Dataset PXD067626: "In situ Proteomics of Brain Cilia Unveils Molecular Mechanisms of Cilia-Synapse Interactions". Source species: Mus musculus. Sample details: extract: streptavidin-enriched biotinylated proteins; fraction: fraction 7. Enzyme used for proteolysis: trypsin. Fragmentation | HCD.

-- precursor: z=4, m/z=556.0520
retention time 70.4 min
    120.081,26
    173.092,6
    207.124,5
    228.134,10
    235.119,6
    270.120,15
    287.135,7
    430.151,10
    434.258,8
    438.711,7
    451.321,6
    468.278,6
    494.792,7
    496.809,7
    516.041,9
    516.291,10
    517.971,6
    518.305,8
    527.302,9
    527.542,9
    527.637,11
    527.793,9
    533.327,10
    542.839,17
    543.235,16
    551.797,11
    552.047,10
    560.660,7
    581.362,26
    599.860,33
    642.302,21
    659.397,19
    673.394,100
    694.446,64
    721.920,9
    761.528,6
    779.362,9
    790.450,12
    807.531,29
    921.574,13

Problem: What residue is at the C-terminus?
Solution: N, asparagine.

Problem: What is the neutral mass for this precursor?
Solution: 2220.179 Da, obtained as 4 × (m/z − 1.00728).

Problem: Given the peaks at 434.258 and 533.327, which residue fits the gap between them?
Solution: The two peaks differ by 99.069; this matches valine (V), residue mass 99.068.

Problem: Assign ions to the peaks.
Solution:
mz,ion
270.120,y_2
430.151,y_3
543.235,y_4
642.302,y_5
779.362,y_6
438.711,y_7^2+
434.258,b_1
533.327,b_2
494.792,b_6^2+
599.860,b_8^2+
673.394,b_9^2+
721.920,b_10^2+
790.450,b_11^2+
527.302,b_11^3+
551.797,p-NH3^4+
207.124,int PH-CO
235.119,int PH
120.081,immonium F
527.637,b_11^3+ M+1
552.047,p-NH3^4+ M+1

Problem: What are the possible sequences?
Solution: (+304.21)-EVLADRPLFPHVLC(+57.02)HN [confident]

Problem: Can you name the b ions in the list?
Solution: b1, b2, b6, b8, b9, b10 and b11.

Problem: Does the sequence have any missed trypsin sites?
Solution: None were missed.

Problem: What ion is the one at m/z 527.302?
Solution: The peak at m/z 527.302 is assigned to b_11^3+, which represents the first 11 residues (EVLADRPLFPH), charge 3+.

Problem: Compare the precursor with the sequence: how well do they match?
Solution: Error -0.4 ppm vs. calculated m/z 556.0522.